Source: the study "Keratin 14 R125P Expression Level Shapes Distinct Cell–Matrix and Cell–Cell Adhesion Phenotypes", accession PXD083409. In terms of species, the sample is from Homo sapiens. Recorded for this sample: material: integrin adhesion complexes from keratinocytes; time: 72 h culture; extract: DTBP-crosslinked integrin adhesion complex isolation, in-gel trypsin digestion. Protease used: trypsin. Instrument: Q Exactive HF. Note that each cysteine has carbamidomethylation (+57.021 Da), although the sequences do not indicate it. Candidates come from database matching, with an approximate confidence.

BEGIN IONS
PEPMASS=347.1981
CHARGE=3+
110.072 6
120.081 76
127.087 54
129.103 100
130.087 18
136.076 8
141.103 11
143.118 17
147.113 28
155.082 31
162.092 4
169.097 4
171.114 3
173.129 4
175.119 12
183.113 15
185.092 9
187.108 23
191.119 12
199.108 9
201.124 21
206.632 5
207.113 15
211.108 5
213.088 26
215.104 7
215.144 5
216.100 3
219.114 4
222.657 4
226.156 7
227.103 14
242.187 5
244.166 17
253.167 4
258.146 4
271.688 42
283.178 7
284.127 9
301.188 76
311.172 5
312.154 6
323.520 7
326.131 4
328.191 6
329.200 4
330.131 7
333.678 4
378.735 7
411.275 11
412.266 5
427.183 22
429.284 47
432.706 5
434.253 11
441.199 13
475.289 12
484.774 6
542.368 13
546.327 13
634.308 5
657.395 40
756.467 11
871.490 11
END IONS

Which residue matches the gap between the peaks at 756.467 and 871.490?
gap=115.023; residue=aspartate (D); residue mass=115.027

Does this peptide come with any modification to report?
The answer is no.

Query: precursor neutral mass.
M = (m/z − 1.00728) × 3 = 1038.572 Da.

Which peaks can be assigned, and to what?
[(147.113, "y1 +K"), (244.166, "y2 +P"), (301.188, "y3 +G"), (429.284, "y4 +K"), (215.144, "y4++"), (542.368, "y5 +I"), (271.688, "y5++"), (657.395, "y6 +D"), (329.200, "y6++"), (756.467, "y7 +V"), (378.735, "y7++"), (871.490, "y8 +D"), (484.774, "y9++ +P"), (323.520, "y9+++"), (169.097, "b2 +AP"), (284.127, "b3 +D"), (129.103, "y1-H2O"), (130.087, "y1-NH3"), (226.156, "y2-H2O"), (283.178, "y3-H2O"), (411.275, "y4-H2O"), (206.632, "y4-NH3++"), (141.103, "a2"), (312.154, "int. PDV"), (330.131, "int. DVD"), (427.183, "int. PDVD")]

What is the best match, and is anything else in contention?
APDVDIKGPK
Confidence: strong